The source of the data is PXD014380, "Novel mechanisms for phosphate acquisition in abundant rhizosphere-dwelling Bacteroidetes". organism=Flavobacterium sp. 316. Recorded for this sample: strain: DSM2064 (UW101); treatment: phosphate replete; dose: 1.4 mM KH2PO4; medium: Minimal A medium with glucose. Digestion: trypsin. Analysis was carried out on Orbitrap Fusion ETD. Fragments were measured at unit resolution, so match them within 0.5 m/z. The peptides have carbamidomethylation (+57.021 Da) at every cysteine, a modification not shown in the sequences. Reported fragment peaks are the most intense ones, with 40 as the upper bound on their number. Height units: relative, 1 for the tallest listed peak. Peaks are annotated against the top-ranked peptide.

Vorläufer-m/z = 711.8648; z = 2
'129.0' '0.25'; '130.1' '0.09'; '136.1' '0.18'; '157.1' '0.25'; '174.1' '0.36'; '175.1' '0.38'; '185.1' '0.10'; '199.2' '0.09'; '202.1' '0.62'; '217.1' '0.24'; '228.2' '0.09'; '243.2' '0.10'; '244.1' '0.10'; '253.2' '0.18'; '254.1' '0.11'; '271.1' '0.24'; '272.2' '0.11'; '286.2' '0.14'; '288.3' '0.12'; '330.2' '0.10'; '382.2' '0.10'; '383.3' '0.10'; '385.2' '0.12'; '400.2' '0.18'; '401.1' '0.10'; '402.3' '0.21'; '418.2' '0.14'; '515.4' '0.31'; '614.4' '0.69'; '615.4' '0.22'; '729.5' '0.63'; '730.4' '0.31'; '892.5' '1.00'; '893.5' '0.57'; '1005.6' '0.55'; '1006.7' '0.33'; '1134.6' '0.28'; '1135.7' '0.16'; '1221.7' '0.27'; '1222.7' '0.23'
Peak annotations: y1 175.1 | y2 288.3 | y3 402.3 | y4 515.4 | y5 614.4 | y6 729.5 | y7 892.5 | y8 1005.6 | y9 1134.6 | y10 1221.7 | b2 202.1 | b4 418.2 | y1-H2O 157.1 | y3-NH3 385.2 | b2-NH3 185.1 | b3-H2O 271.1 | b4-H2O 400.2 | a2 174.1 | Imm-Y 136.1 | y5 isotope 615.4 | y6 isotope 730.4 | y7 isotope 893.5 | y8 isotope 1006.7 | y9 isotope 1135.7 | y10 isotope 1222.7
Possible identities: {"NSSELYDVLNIR": "99%"}
Mods: none | Mass error: -0.0 ppm | Observed mass: 1421.715 Da